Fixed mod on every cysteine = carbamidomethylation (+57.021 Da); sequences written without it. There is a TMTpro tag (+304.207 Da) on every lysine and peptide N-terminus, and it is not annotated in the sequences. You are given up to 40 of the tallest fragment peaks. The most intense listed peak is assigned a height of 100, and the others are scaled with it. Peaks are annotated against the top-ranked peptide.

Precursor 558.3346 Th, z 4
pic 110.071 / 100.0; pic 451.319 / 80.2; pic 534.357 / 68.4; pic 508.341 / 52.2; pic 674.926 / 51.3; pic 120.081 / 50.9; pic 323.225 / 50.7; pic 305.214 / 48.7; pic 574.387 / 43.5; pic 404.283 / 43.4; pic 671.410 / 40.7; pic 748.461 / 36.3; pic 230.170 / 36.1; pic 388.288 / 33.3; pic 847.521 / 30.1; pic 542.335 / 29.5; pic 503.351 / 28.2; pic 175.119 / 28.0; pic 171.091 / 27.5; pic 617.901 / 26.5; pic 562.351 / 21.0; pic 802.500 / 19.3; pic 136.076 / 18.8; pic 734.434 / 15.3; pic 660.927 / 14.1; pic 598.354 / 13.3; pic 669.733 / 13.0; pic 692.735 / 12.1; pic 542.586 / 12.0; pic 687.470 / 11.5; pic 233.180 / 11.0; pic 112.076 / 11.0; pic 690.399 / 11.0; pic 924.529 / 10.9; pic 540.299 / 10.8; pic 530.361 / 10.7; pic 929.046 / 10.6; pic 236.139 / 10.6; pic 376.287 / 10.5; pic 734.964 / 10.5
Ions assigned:
H immonium: 110.07
F immonium: 120.08
intact tag: 305.21
a1: 376.29
b1: 404.28
y1: 451.32
b2: 503.35
y2-CH4SO: 534.36
precursor-CH4SO++++: 542.34
precursor-CH4SO++++ 13C: 542.59
b3: 574.39
y2: 598.35
b6++: 617.90
y3-CH4SO: 671.41
b7++: 674.93
b4: 687.47
b8++: 748.46
b5: 802.50
Interpretation: VVALDKNFHM(ox)K (confidence 0.99)
Calculated mass: 2229.3125 Da
Precursor mass error: -1.4 ppm
Bonds covered: 10 of 10
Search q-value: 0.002
Taxon: Homo sapiens

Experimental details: The biological material was derived from Homo sapiens. Protease for the digest: trypsin. Mass spectrometer: Orbitrap Exploris 480. Fragmentation method: HCD.